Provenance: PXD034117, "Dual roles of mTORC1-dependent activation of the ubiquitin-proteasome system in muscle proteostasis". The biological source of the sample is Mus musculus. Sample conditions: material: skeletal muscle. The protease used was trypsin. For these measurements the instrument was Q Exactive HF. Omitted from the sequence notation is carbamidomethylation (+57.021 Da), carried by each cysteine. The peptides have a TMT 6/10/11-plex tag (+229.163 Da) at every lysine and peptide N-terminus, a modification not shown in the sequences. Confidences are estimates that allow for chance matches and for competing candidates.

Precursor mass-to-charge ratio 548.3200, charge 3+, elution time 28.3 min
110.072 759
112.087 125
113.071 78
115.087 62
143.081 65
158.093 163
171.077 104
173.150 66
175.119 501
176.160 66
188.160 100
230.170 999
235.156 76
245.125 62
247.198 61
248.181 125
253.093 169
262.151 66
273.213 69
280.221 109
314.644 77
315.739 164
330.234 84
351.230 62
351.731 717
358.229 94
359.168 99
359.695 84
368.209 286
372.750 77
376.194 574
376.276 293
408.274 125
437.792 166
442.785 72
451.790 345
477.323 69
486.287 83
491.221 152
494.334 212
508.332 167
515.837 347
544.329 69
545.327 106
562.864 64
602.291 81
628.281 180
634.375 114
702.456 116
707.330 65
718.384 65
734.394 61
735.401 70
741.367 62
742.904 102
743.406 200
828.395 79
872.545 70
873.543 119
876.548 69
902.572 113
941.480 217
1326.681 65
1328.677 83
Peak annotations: y(1) (175.119); y(2) (262.151); y(3) (376.194); y(4) (491.221); y(5) (628.281); y(5)++ (314.644); y(6) (741.367); y(7) (828.395); y(8) (941.480); b(2) (702.456); b(2)++ (351.731); b(3)++ (408.274); b(4) (902.572); b(4)++ (451.790); b(5)++ (508.332); b(7)++ (634.375); y(1)-NH3 (158.093); y(2)-NH3 (245.125); y(3)-NH3 (359.168); b(4)-H2O++ (442.785); internal HD (253.093); immonium H (110.072); immonium R-NH3 (112.087); tag ion (230.170)
Possible peptides:
1. KDLSIHDNSR | 0.90
Mods: only the fixed ones; Formula: C64[13C]8H121N19[15N]2O22; Precursor error: +10.8 ppm; Explained intensity: 59%; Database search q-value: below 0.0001; Protein: Protein unc-45 homolog B (Unc45b, Q8CGY6); Taxon: Mus musculus; Neutral mass: 1641.938 Da